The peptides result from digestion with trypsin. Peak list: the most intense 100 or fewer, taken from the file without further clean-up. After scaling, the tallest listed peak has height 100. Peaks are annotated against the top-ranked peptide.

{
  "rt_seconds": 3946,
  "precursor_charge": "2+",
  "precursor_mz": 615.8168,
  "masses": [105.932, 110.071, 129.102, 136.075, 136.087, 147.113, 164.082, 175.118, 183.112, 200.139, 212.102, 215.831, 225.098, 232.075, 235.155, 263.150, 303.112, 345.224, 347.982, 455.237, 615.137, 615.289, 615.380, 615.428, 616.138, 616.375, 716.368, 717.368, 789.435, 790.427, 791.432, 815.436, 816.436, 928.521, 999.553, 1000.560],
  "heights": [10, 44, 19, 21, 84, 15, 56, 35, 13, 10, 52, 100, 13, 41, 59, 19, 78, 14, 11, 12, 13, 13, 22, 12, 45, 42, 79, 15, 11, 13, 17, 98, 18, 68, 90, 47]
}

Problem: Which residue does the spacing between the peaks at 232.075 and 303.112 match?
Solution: The interval measures 71.037 and matches alanine (A), residue mass 71.037.

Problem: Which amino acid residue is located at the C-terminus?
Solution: The residue is arginine (R).

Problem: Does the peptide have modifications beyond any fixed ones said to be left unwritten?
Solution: Yes, the peptide is modified: carbamidomethylation on C2.

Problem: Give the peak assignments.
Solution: 175.118 -> y1, 232.075 -> b2, 303.112 -> b3, 345.224 -> y3, 716.368 -> y6, 717.368 -> y6 13C, 815.436 -> y7, 816.436 -> y7 13C, 928.521 -> y8, 999.553 -> y9, 1000.560 -> y9 13C

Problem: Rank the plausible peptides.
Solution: AC(+57.02)ALVNQELGR (prob. 0.99)

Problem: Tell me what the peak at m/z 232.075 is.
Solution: You are looking at b2 at m/z 232.075, which corresponds to the first 2 residues (AC), charge 1+.

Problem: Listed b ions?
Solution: b2 and b3.